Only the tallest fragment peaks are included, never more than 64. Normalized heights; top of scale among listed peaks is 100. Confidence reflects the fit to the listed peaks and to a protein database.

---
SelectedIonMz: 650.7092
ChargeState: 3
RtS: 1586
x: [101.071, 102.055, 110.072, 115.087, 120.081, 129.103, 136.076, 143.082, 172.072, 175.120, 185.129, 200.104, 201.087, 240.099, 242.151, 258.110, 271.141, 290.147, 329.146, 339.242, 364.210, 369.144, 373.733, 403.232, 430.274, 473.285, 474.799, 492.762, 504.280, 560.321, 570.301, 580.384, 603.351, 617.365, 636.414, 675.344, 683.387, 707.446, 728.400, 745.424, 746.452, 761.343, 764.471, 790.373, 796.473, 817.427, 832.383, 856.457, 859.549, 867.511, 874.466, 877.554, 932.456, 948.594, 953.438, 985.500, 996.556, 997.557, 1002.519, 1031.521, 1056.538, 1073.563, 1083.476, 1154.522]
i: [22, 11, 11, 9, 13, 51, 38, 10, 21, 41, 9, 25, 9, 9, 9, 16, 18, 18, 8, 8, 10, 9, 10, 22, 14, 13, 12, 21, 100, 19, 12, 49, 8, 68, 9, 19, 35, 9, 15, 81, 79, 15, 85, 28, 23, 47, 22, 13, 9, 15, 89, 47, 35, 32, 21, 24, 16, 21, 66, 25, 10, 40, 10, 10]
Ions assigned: {"175.120": "y1", "290.147": "y2", "403.232": "y3", "504.280": "y4", "617.365": "y5", "745.424": "y6", "874.466": "y7", "1002.519": "y8", "1073.563": "y9", "143.082": "b2", "242.151": "b3", "580.384": "b6", "764.471": "b8", "877.554": "b9", "948.594": "b10", "474.799": "b10++", "603.351": "b12++", "728.400": "y6-NH3", "364.210": "y6-H2O++", "856.457": "y7-H2O", "985.500": "y8-NH3", "492.762": "y8-H2O++", "1056.538": "y9-NH3", "746.452": "b8-H2O", "373.733": "b8-H2O++", "859.549": "b9-H2O", "430.274": "b9-H2O++", "115.087": "a2", "185.129": "internal IA", "200.104": "internal AQ", "240.099": "internal QE-H2O", "258.110": "internal QE", "329.146": "internal AQE", "339.242": "internal KPI", "101.071": "imm. Q", "102.055": "imm. E"}
Best candidate: AAVKPIPSIAQEQITIDR [0.99]
PTMs: none; Formula: C86H148N24O27; Calculated mass: 1949.0946 Da; Explained intensity: 66%; Bond coverage: 13 of 17; Protein: Chorismate synthase (aroC, Q72DN5); Protein's organism: Nitratidesulfovibrio vulgaris; Order not fixed by the main ion series: K4-I6, P7-S8
Probable co-eluting peptide: GNVVDPTEMIAR/2 at m/z 651.33, with b2 172.072, b3 271.141, y7 817.427, y8 932.456, y9 1031.521

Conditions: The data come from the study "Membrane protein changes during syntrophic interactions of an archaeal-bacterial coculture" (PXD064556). The study covers Nitratidesulfovibrio vulgaris str. Hildenborough and Methanococcus maripaludis S2. Digest: trypsin. Measured on Orbitrap Exploris 480 (HCD).